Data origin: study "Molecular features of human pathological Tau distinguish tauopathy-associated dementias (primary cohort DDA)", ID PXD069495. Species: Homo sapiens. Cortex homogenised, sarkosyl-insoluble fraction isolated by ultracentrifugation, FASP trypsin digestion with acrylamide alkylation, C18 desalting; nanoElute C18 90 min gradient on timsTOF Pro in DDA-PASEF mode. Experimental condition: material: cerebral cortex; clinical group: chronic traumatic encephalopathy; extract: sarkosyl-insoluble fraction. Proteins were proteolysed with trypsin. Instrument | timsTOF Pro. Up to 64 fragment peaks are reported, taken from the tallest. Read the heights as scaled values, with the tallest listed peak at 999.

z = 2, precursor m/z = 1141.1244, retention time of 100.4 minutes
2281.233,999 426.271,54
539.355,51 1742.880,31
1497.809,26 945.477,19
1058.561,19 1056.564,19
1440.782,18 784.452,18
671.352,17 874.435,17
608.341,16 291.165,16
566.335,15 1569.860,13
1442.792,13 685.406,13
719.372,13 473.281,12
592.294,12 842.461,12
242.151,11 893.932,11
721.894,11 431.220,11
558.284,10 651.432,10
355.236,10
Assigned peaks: {"y_3": 291.165, "y_6": 608.341, "y_8": 874.435, "y_9": 945.477, "y_10": 1058.561, "y_14": 1440.782, "y_15": 1497.809, "y_17": 1742.880, "b_4": 355.236, "b_5": 426.271, "b_6": 539.355, "b_8": 784.452, "y_7-H2O": 719.372, "p": 2281.233}
Match: GLIAAIC[Propionamide]AGPTALLAHEIGFGSK, 90%
Mods: propionamide on C7
Elemental formula: C103H169N27O29S
Monoisotopic mass: 2280.2300 Da
Precursor error: +1.9 ppm
Intensity explained: 87%
Cleavages seen: 10 of 22
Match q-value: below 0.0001
Source protein: Parkinson disease protein 7 (PARK7, Q99497)
Protein positions: 100-122
Stretches of unproven order: G1-A4, C7-A8, P10-L13, H16-E17, I18-F20, G21-K23